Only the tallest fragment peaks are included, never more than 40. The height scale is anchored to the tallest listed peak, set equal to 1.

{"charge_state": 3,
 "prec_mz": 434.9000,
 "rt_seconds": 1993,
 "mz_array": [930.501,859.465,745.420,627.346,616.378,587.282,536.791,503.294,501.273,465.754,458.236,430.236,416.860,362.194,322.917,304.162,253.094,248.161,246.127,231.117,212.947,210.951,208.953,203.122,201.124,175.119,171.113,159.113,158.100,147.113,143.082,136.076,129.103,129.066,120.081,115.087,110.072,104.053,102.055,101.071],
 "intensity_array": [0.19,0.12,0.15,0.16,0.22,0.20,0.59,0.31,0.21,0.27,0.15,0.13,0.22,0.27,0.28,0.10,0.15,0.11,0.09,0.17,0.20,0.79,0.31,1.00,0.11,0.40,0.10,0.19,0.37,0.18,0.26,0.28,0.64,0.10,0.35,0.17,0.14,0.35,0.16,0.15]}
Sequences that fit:
  MVAAANEIAKER (confidence 0.99)
Explained intensity: 47%; From protein: MAP7 domain-containing protein 3 (MAP7D3, Q8IWC1); Protein's organism: Homo sapiens; Measured neutral mass: 1301.678 Da; Stretches of unproven order: M1-V2, A9-K10
Peaks accounted for: 175.119 y(1) +R; 304.162 y(2) +E; 503.294 y(4) +AK; 616.378 y(5) +I; 745.420 y(6) +E; 859.465 y(7) +N; 430.236 y(7)(2+); 930.501 y(8) +A; 465.754 y(8)(2+); 501.273 y(9)(2+) +A; 536.791 y(10)(2+) +A; 231.117 b(2) +MV; 203.122 a(2); 115.087 internal AA-28; 143.082 internal AA; 171.113 internal VA; 102.055 Imm-E; 104.053 Imm-M

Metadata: Species sampled: Homo sapiens. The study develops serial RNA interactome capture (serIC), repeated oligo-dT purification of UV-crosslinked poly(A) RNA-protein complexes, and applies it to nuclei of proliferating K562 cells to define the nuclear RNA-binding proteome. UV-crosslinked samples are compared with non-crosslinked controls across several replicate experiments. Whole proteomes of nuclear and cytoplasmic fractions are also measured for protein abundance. Experimental condition: strain: K562; material: cytoplasmic fraction; extract: total protein; method: nanoLC-MS/MS Q Exactive Plus, data-dependent. Digestion of the proteins employed trypsin. Fragmentation used: HCD.